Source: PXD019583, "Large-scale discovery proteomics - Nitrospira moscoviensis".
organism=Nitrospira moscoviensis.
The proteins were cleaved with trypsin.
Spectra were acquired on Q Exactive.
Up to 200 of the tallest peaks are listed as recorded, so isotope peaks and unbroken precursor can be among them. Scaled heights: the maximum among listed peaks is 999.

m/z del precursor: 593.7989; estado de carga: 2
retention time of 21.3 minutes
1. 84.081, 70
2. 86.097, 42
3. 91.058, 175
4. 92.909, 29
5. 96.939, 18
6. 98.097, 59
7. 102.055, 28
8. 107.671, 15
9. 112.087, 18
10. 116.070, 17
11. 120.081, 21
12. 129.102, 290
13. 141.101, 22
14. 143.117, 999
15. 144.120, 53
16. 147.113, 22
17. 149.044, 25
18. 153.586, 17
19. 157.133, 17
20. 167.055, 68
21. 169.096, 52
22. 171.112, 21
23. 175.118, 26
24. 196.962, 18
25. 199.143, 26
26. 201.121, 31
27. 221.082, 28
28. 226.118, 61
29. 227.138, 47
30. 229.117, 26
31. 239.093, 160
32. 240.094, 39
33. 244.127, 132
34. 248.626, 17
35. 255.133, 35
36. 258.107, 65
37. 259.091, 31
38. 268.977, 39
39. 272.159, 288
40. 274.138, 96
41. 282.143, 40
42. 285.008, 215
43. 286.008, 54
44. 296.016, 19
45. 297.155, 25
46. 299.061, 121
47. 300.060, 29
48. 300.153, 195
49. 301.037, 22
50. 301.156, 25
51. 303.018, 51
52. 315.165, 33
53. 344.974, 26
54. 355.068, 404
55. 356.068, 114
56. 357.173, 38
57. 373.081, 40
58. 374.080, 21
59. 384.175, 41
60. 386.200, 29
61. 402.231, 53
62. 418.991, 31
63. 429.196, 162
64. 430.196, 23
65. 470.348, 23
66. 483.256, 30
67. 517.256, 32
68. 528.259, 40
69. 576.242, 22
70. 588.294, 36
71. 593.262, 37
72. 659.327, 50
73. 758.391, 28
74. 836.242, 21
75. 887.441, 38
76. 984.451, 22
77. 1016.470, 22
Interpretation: (cam)-IEEVAADKPAS [fairly confident, 90%]
Modified residues: carbamidomethylation on the N-terminus | Matched intensity: 51% | Bonds covered: 8 of 10 | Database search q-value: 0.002 | From protein: Putative dihem cytochrome c (NITMOv2_0741, A0A0K2G990) | Species: Nitrospira moscoviensis | Order taken from the database: P9-S11
Ion assignments: 274.138 y_3; 402.231 y_4; 517.256 y_5; 588.294 y_6; 659.327 y_7; 758.391 y_8; 887.441 y_9; 1016.470 y_10; 171.112 b_1; 300.153 b_2; 429.196 b_3; 528.259 b_4; 282.143 b_2-H2O; 143.117 a_1; 272.159 a_2; 141.101 internal PA-CO; 169.096 internal PA; 201.121 internal EV-CO; 229.117 internal EV; 244.127 internal DK; 258.107 internal AAD; 259.091 internal EE; 315.165 internal ADK; 357.173 internal VAAD; 386.200 internal AADK; 84.081 immonium K-NH3; 86.097 immonium L/I; 102.055 immonium E; 144.120 a_1 13C; 301.156 b_2 13C; 430.196 b_3 13C